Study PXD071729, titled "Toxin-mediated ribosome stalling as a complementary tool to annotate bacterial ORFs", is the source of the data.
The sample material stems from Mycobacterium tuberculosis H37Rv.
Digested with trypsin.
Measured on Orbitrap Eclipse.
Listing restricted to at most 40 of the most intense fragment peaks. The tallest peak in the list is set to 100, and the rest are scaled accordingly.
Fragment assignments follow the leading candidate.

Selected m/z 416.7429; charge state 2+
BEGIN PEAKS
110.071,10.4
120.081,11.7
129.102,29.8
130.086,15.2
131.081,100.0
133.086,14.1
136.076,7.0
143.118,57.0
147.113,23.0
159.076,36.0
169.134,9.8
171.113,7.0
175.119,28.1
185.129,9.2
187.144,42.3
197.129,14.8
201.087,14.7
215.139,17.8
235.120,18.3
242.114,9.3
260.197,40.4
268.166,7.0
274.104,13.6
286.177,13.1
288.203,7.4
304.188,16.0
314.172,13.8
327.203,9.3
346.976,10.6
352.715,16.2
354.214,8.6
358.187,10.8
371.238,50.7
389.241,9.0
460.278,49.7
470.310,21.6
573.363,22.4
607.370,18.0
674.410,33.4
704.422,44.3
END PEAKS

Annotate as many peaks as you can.
131.081 = a2, 460.278 = y4, 260.197 = y2, 159.076 = b2, 674.410 = y6, 129.102 = y1-H2O, 147.113 = y1, 573.363 = y5, 130.086 = y1-NH3, 314.172 = LAE internal, 286.177 = ATL internal, 242.114 = b3-H2O, 389.241 = y3, 268.166 = ATL-H2O internal

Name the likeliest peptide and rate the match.
SATLAEIK, near certain

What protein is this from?
site-specific DNA-methyltransferase (adenine-specific) (hsdM, O33298), residues 476 to 483.